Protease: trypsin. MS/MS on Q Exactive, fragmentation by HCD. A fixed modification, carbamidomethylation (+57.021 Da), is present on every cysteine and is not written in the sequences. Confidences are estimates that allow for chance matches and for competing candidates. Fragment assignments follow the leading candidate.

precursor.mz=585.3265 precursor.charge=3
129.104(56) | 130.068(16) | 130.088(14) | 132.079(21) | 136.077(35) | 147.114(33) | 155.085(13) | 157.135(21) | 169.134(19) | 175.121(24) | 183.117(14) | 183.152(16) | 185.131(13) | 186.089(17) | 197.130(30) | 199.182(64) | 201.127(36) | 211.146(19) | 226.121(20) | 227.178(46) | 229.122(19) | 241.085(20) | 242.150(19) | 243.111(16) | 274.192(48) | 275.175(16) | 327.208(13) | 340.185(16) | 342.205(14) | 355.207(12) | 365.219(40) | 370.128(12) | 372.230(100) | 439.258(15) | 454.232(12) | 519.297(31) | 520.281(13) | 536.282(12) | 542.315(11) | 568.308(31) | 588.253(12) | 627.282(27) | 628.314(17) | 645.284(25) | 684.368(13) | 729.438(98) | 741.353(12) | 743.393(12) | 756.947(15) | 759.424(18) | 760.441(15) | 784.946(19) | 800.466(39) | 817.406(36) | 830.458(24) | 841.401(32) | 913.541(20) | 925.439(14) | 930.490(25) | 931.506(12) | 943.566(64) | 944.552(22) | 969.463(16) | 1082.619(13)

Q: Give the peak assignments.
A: 147.114: y1; 275.175: y2; 372.230: y3; 519.297: y4; 729.438: y6; 365.219: y6++; 800.466: y7; 913.541: y8; 588.253: b5; 645.284: b6; 841.401: b8; 129.104: y1-H2O; 130.088: y1-NH3; 355.207: y3-NH3; 241.085: b2-H2O; 370.128: b3-H2O

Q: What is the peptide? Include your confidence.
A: EEEVTGPVIAPLFPQK [99%]

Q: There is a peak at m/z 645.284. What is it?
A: m/z 645.284 represents b6, namely the first 6 residues (EEEVTG), charge 1+.